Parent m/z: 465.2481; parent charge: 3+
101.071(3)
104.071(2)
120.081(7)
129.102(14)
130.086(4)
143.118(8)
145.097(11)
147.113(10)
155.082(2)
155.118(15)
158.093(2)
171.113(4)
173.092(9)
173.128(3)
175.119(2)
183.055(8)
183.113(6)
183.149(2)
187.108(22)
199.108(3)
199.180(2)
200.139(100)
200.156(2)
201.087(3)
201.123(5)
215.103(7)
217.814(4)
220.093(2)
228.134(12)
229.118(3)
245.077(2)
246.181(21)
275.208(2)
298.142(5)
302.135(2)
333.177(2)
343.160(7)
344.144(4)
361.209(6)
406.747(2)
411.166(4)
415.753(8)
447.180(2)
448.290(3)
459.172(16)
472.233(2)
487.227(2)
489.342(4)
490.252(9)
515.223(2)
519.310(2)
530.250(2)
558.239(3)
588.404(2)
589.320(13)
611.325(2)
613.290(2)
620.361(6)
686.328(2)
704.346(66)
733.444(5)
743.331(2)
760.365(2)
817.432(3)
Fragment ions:
120.081 immonium F
129.102 y1-H2O
130.086 y1-NH3
145.097 a2
147.113 y1
155.082 b2-H2O
173.092 b2
275.208 y2
489.342 y4
588.404 y5
611.325 y10 2+
ID: TAAE(+57.02)NDFVTLKK 0.20; alternatively TAAEND(+57.02)FVTLKK 0.15
Positional isomers that this scan does not fully resolve.
Observed mass: 1392.722 Da

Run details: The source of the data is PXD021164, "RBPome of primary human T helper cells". The sample derives from Homo sapiens. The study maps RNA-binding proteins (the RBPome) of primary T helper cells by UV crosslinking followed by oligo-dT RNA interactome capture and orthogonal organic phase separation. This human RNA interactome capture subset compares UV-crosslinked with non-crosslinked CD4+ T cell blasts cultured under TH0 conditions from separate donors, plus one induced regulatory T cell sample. Sample conditions: material: CD4+ T helper cells (TH0 culture); treatment: UV crosslinking; extract: oligo-dT RNA interactome capture eluate, RNase treated. Digest: trypsin. MS2 spectra: HCD, acquired on Q Exactive HF.